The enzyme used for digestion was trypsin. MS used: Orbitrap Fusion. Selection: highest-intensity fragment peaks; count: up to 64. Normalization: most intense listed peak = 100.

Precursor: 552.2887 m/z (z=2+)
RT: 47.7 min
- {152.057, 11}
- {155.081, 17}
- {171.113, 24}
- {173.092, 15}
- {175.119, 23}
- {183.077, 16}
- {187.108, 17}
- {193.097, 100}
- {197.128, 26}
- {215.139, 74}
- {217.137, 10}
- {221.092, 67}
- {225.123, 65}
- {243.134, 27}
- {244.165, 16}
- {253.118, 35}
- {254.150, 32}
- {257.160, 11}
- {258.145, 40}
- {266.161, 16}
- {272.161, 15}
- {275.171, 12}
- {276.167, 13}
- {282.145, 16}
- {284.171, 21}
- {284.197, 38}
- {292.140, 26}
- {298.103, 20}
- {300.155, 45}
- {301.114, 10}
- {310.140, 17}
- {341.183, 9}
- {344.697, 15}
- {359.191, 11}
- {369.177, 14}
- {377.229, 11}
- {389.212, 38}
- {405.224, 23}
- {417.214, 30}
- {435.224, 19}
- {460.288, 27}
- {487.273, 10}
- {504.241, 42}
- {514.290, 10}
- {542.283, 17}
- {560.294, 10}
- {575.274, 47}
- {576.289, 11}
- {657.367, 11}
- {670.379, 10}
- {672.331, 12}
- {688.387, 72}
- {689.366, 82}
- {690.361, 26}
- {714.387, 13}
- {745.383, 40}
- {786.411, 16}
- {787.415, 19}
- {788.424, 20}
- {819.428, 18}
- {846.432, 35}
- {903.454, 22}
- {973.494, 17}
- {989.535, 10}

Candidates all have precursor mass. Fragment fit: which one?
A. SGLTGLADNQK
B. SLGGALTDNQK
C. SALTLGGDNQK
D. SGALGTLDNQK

A = SGLTGLADNQK.

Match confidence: 99%
Peak labels: y5 = 575.27, y4 = 504.24, y7 = 745.38, b3 = 258.15, y3 = 389.21, y8 = 846.43, y2 = 275.17, b4 = 359.19, y2-H2O = 257.16, b4-H2O = 341.18
Likely also present: IGIMPGHIHK [z=2] - b2 = 171.11, y2 = 284.17, b3 = 284.20, y6 = 688.39, y7 = 819.43, y9 = 989.54